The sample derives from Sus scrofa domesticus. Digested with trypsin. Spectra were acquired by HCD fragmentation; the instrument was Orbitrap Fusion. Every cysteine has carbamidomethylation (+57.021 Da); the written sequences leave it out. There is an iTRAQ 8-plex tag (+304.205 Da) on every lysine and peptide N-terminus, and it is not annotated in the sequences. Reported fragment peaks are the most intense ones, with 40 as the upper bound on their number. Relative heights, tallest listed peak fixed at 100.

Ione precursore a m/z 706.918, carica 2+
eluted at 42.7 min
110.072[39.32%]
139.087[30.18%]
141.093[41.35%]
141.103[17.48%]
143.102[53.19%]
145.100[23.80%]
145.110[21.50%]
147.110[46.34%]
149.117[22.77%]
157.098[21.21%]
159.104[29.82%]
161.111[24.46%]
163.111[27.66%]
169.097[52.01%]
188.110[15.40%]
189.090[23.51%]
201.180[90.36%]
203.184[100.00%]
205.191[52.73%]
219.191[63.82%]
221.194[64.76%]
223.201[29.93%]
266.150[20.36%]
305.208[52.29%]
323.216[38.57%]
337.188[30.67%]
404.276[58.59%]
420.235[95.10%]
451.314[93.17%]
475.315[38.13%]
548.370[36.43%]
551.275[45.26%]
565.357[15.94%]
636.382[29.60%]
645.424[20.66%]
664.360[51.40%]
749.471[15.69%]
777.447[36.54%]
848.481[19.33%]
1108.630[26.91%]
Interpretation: DMLLANK
P(correct): 0.99
Modifications: only the fixed ones
Molecular formula: C48[13C]14H109N15[15N]2O17S
Theoretical neutral mass: 1411.8318 Da
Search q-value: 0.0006
Measured neutral mass: 1411.821 Da
Peak identities:
451.314: y1 +K
565.357: y2 +N
749.471: y4 +LA
420.235: b1 +D
551.275: b2 +M
664.360: b3 +L
777.447: b4 +L
848.481: b5 +A
305.208: tag ion